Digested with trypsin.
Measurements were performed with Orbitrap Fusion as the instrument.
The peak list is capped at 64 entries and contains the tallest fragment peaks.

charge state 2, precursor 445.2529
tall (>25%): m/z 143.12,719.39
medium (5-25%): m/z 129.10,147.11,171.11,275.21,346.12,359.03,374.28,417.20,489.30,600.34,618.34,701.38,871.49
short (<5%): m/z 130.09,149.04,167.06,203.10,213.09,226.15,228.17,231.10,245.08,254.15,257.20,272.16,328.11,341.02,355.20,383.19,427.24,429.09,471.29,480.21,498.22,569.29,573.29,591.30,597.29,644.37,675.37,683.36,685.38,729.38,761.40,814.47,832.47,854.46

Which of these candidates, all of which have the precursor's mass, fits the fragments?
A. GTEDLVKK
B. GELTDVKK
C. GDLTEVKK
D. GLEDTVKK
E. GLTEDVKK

E, that is, GLTEDVKK. Matched b and y ions: 4 for A, 5 for B, 4 for C, 6 for D and 9 for E.

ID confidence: secure
Peak annotations: 147.11 y1; 275.21 y2; 374.28 y3; 489.30 y4; 618.34 y5; 719.39 y6; 832.47 y7; 171.11 b2; 272.16 b3; 129.10 y1-H2O; 130.09 y1-NH3; 257.20 y2-H2O; 471.29 y4-H2O; 600.34 y5-H2O; 701.38 y6-H2O; 814.47 y7-H2O; 254.15 b3-H2O; 383.19 b4-H2O; 498.22 b5-H2O; 597.29 b6-H2O; 143.12 a2; 203.10 TE-CO internal; 213.09 TE-H2O internal; 228.17 VK internal; 231.10 TE internal; 245.08 ED internal; 328.11 TED-H2O internal; 346.12 TED internal